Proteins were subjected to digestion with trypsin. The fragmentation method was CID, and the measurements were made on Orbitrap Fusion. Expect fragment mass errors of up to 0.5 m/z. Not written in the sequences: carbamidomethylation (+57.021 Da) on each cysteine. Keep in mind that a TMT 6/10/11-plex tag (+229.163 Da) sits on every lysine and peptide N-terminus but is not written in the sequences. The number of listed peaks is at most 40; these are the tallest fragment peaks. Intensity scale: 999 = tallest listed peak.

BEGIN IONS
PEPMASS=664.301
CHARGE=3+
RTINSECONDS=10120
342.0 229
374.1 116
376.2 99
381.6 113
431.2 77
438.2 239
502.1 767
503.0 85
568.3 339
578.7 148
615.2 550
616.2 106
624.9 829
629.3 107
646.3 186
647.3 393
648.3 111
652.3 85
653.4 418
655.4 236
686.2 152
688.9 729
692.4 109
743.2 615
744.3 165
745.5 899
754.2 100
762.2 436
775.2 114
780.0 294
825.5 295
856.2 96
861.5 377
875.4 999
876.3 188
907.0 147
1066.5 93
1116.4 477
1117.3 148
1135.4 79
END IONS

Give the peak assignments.
342.0 y2 +YC, 502.1 y3 +C, 615.2 y4 +I, 686.2 y5 +A, 743.2 y6 +G, 856.2 y7 +L, 1116.4 y9 +PY, 762.2 b5, 381.6 b5^2, 875.4 b6 +L, 438.2 b6^2, 1135.4 b8 +PY, 568.3 b8^2, 624.9 b9^2 +L, 653.4 b10^2 +G, 688.9 b11^2 +A, 745.5 b12^2 +I, 825.5 b13^2 +C, 907.0 b14^2 +Y, 503.0 y3 M+1, 616.2 y4 M+1, 744.3 y6 M+1, 876.3 b6 M+1, 1117.3 y9 M+1

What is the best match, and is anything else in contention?
ADDCALPYLGAICYC
How sure: near certain
Other possibilities: none in contention

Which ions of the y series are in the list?
y2, y3, y4, y5, y6, y7 and y9.